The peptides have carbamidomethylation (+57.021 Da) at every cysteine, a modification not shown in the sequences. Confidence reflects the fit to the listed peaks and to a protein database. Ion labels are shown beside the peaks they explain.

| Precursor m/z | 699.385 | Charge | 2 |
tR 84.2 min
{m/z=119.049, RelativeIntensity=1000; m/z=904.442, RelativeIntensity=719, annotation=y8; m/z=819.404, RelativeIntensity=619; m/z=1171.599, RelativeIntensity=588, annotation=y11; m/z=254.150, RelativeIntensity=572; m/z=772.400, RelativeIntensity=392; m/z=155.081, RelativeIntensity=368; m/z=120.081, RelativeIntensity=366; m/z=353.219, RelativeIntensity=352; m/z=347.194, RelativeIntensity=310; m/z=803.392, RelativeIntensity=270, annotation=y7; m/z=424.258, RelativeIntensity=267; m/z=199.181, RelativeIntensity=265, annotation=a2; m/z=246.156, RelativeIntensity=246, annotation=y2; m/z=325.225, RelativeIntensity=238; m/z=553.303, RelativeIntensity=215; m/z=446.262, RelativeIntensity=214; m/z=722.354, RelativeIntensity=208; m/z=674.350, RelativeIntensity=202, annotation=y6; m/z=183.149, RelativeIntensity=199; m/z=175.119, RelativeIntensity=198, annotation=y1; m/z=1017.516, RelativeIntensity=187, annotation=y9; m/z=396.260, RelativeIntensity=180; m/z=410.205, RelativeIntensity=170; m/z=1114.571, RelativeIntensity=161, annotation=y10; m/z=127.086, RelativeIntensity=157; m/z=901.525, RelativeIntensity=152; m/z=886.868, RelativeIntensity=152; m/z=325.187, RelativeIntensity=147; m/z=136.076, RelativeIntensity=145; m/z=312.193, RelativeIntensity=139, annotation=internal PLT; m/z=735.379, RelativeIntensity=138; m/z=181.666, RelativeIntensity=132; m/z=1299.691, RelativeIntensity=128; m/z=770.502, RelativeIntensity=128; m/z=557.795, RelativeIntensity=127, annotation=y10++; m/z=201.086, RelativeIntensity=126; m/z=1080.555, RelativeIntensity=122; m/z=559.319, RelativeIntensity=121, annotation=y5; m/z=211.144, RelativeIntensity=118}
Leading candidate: LLGPLTEDEIAAR (99%)
Mods: none | Elemental formula: C61H104N16O21 | Bonds covered: 9 of 12 | From protein: Probable ATP-dependent helicase Lhr (Large helicase-related protein) (lhr, P96901) | Location: 931-943 | Order not fixed by the main ion series: E9-A11

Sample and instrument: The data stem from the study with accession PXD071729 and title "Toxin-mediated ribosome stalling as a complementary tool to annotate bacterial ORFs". The sample originates from Mycobacterium tuberculosis H37Rv. The enzyme used for digestion was trypsin. Acquisition instrument: Orbitrap Eclipse.